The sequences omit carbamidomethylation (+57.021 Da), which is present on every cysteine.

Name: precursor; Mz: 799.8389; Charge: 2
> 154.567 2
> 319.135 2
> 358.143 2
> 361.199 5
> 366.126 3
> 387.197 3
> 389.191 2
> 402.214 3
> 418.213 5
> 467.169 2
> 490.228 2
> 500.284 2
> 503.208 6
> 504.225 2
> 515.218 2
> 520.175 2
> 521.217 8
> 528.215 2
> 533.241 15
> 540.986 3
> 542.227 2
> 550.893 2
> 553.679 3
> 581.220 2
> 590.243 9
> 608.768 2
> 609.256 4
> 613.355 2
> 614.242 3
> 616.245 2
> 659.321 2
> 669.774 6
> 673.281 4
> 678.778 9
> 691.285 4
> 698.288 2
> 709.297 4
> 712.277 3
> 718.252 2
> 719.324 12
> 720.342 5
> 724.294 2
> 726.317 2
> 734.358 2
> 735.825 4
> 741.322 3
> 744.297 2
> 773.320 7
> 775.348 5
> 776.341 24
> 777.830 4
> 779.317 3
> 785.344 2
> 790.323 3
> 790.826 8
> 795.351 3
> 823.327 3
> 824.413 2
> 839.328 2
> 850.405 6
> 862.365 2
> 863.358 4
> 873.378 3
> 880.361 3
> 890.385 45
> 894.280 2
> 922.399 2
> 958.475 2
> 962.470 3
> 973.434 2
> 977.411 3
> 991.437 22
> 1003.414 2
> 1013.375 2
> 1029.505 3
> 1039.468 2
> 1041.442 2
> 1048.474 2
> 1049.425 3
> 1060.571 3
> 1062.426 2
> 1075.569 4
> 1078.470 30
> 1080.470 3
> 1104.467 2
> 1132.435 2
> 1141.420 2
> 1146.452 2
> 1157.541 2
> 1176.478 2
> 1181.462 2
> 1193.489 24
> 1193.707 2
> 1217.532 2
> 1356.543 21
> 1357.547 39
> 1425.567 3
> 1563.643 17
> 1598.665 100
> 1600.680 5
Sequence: ELYDSTNGWDGWR
Assignment confidence: secure
Formula: C71H95N19O24; Monoisotopic mass: 1597.6797 Da; Mass error: -10.3 ppm; Backbone bonds with an ion: 10 of 12; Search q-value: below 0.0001; Protein's organism: Periconia digitata; Precursor neutral mass: 1597.663 Da; Residues whose order the peaks leave open: E1-L2, W12-R13
Annotated peaks: y2 at 361.199, int YDS at 366.126, y3 at 418.213, b4-H2O at 503.208, b4 at 521.217, y4 at 533.241, b5-H2O at 590.243, y11-H2O^2 at 669.774, y11^2 at 678.778, b6-H2O at 691.285, b6 at 709.297, y5 at 719.324, y12-H2O^2 at 726.317, y6 at 776.341, prec-H2O^2 at 790.826, b8 at 880.361, y7 at 890.385, y8-H2O at 973.434, y8 at 991.437, b9-NH3 at 1049.425, y9 at 1078.470, y10-NH3 at 1176.478, b10 at 1181.462, y10 at 1193.489, y11 at 1356.543, prec at 1598.665

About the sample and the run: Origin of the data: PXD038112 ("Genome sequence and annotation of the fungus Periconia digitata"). Sampled organism(s): Periconia digitata. Sample details: strain: Y3 (CNCM I-4278); material: mycelium. The proteins were cleaved with trypsin. The peptides were measured on timsTOF Pro.